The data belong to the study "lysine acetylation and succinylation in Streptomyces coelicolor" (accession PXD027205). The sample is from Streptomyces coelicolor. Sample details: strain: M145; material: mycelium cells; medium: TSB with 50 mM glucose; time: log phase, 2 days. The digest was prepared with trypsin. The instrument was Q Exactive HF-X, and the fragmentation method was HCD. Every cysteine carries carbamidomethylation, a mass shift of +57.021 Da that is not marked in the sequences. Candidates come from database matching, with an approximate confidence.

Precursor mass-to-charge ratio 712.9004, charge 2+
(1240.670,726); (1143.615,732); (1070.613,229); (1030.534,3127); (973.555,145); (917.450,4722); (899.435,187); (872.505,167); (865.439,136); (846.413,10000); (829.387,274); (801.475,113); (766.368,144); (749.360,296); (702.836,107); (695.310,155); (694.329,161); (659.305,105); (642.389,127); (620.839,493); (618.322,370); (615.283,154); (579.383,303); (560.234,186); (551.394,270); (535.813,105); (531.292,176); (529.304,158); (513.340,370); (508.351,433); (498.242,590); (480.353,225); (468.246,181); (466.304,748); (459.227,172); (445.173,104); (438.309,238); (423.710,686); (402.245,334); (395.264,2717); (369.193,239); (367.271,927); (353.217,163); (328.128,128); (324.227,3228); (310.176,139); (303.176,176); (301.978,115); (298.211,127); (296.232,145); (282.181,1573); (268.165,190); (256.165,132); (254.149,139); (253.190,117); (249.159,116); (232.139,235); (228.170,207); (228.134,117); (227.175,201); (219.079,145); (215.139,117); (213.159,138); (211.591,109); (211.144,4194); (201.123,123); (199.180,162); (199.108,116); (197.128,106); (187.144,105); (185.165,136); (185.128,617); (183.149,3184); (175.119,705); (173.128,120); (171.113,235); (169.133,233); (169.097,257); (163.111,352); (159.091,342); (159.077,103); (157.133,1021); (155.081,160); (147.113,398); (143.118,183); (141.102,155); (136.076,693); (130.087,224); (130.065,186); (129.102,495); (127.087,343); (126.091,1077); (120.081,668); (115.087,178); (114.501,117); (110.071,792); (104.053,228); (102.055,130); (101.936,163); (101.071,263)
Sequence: ALPLLAPMSEVAGR (near certain)
Mods: none
Formula: C63H109N17O18S
Calculated mass: 1423.7857 Da
Cleavages seen: 12 of 13
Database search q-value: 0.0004
Source protein: Alanine dehydrogenase (SCO1773, Q9S227)
Residues: 126-139
Organism: Streptomyces coelicolor
Observed mass: 1423.786 Da
Stretches of unproven order: A1-L2
Assigned peaks:
mz,ion
175.119,y1
232.139,y2
303.176,y3
402.245,y4
531.292,y5
618.322,y6
749.360,y7
846.413,y8
423.710,y8++
917.450,y9
459.227,y9++
1030.534,y10
1143.615,y11
1240.670,y12
620.839,y12++
185.128,b2
282.181,b3
395.264,b4
508.351,b5
579.383,b6
829.387,y8-NH3
899.435,y9-H2O
157.133,a2
367.271,a4
480.353,a5
551.394,a6
141.102,internal AP-CO
143.118,internal VA-CO
169.097,internal AP
171.113,internal VA
183.149,internal LP-CO
199.180,internal LL-CO
211.144,internal LP
219.079,internal MS
227.175,internal LL
228.134,internal VAG
298.211,internal LLA
324.227,internal LPL
445.173,internal PMSE
615.283,internal PMSEVA
102.055,E immonium
104.053,M immonium